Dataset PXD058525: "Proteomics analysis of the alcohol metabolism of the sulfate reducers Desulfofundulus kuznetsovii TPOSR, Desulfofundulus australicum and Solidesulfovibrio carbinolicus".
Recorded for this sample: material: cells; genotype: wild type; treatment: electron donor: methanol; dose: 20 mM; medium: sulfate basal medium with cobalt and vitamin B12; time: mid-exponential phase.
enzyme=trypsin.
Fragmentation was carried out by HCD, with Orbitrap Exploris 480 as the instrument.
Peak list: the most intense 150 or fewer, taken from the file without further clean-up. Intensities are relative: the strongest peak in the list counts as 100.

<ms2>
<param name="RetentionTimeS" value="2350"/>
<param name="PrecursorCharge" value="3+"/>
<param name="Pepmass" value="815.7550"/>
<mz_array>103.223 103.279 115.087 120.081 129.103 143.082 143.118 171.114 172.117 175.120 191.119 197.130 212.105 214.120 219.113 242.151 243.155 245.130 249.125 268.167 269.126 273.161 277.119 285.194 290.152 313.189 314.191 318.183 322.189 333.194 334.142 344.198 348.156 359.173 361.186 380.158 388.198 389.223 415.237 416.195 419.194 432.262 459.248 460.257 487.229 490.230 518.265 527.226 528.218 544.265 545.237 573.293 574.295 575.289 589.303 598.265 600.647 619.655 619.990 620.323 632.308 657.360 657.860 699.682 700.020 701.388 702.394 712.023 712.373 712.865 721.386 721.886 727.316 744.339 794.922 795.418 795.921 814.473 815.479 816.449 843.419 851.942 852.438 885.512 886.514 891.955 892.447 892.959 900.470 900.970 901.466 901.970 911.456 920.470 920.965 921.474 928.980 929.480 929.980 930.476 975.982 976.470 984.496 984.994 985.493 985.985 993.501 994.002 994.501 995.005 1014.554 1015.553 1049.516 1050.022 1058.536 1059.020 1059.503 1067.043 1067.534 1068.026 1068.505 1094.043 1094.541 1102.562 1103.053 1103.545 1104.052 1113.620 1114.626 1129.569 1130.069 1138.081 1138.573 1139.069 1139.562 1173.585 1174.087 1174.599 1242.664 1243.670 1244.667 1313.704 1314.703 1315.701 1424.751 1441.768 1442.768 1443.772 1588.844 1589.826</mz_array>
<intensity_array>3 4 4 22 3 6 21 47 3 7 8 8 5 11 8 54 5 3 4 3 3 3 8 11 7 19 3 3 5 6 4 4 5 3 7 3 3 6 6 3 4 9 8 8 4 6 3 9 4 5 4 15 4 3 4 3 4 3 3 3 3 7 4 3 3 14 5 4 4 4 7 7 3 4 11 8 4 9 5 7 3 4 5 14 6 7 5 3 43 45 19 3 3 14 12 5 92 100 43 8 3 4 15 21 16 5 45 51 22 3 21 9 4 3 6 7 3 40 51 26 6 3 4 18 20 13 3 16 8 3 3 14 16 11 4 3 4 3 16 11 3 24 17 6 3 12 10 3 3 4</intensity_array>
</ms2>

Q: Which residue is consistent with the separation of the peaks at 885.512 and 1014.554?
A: The gap equals 129.042 and corresponds to glutamate (E), which has a residue mass of 129.043.

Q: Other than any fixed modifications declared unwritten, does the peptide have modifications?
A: No reportable modification.

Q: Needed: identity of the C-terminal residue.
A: Residue: arginine (R).

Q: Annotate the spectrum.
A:
y(1)+ 175.120
y(2)+ 322.189
y(3)+ 459.248
y(4)+ 573.293
y(5)+ 701.388
y(7)+ 885.512
y(8)+ 1014.554
y(9)+ 1113.620
y(10)+ 1242.664
y(11)+ 1313.704
y(11)++ 657.360
y(12)+ 1441.768
y(12)++ 721.386
y(13)+ 1588.844
y(13)++ 794.922
y(14)++ 851.942
y(15)++ 900.470
y(16)++ 928.980
y(17)++ 993.501
y(18)++ 1067.043
y(19)++ 1102.562
y(20)++ 1138.081
y(21)++ 1173.585
b(2)+ 171.114
b(3)+ 242.151
b(4)+ 313.189
b(5)+ 460.257
b(6)+ 589.303
y(12)-NH3+ 1424.751
y(12)-H2O++ 712.373
y(12)-NH3++ 712.865
y(14)-NH3++ 843.419
y(15)-NH3++ 891.955
y(16)-NH3++ 920.470
y(17)-H2O++ 984.496
y(19)-NH3++ 1094.043
y(20)-NH3++ 1129.569
b(19)-H2O++ 984.994
a(2)+ 143.118
a(4)+ 285.194
a(5)+ 432.262
internal-AA-CO 115.087
internal-AA 143.082
internal-AF-CO 191.119
internal-PN 212.105
internal-AAA 214.120
internal-AF 219.113
internal-FE-CO 249.125
internal-GPN 269.126
internal-FE 277.119
internal-AAF 290.152
internal-FEG 334.142
internal-AFE 348.156
internal-PNF 359.173
internal-GPNF 416.195
internal-AAFE 419.194
imm. F 120.081
b(2)+ M+1 172.117
b(3)+ M+1 243.155
b(4)+ M+1 314.191
y(4)+ M+1 574.295
y(11)++ M+1 657.860
y(5)+ M+1 702.394
y(12)++ M+1 721.886
y(13)++ M+1 795.418
y(13)++ M+2 795.921
y(14)++ M+1 852.438
y(7)+ M+1 886.514
y(15)++ M+1 900.970
y(15)++ M+2 901.466
y(15)++ M+3 901.970
y(16)-NH3++ M+1 920.965
y(16)-NH3++ M+2 921.474
y(16)++ M+1 929.480
y(16)++ M+2 929.980
y(16)++ M+3 930.476
b(19)-H2O++ M+1 985.493
y(17)++ M+1 994.002
y(17)++ M+2 994.501
y(17)++ M+3 995.005
y(8)+ M+1 1015.553
y(19)-NH3++ M+1 1094.541
y(9)+ M+1 1114.626
y(20)-NH3++ M+1 1130.069
y(20)++ M+1 1138.573
y(20)++ M+2 1139.069
y(20)++ M+3 1139.562
y(21)++ M+1 1174.087
y(21)++ M+2 1174.599
y(10)+ M+1 1243.670
y(10)+ M+2 1244.667
y(11)+ M+1 1314.703
y(11)+ M+2 1315.701
y(12)+ M+1 1442.768
y(12)+ M+2 1443.772

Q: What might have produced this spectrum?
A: VAAAFEGPNFQAEVEALKNHFR, high, 99%

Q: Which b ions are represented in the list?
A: b2, b3, b4, b5 and b6.